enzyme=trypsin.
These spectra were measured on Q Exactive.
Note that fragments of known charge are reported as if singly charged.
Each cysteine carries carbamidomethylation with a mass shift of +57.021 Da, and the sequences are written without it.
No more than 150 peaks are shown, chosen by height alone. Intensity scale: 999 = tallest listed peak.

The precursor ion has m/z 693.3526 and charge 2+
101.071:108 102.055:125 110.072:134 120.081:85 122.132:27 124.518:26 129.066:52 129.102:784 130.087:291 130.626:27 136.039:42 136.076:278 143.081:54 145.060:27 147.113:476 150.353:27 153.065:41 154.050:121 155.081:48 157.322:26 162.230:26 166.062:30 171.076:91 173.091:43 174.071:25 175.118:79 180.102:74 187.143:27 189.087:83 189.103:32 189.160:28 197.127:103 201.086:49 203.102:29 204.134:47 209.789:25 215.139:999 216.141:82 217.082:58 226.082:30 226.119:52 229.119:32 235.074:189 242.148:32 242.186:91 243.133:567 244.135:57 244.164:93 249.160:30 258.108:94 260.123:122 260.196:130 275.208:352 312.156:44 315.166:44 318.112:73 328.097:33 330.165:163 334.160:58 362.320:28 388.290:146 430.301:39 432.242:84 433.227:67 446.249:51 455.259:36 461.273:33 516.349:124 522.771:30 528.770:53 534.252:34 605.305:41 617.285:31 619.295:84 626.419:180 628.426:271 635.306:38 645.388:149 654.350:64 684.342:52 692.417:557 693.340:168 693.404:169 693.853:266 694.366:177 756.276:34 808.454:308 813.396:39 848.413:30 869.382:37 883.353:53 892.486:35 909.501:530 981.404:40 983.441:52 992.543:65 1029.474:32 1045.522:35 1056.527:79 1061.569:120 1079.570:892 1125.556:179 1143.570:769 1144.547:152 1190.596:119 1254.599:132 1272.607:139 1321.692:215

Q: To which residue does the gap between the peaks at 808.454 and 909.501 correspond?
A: A residue mass of 101.048, that of threonine (T), matches the observed gap of 101.047.

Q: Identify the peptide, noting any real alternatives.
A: LESM[Oxidation]TYEQLKK - 99%

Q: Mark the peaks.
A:
101.071 imm. Q
102.055 imm. E
129.102 y_1-H2O
130.087 y_1-NH3
136.076 imm. Y
147.113 y_1
189.087 int. ES-CO
215.139 a_2
216.141 a_2 M+1
217.082 int. ES
235.074 int. SM[Oxidation]
242.148 int. QL
242.186 int. LK
243.133 b_2
244.135 b_2 M+1
258.108 int. EQ
275.208 y_2
312.156 b_3-H2O
330.165 b_3
388.290 y_3
446.249 y_7-H2O++
455.259 y_7++
516.349 y_4
528.770 y_8++
534.252 int. YEQL
645.388 y_5
684.342 precursor-H2O++
808.454 y_6
892.486 y_7-NH3
909.501 y_7
992.543 y_8-CH4SO
1056.527 y_8
1079.570 y_9-CH4SO
1125.556 y_9-H2O
1143.570 y_9
1254.599 y_10-H2O
1272.607 y_10

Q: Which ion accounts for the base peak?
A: The annotation at m/z 215.139 is a_2, which stands for the first 2 residues (LE), charge 1+, minus CO.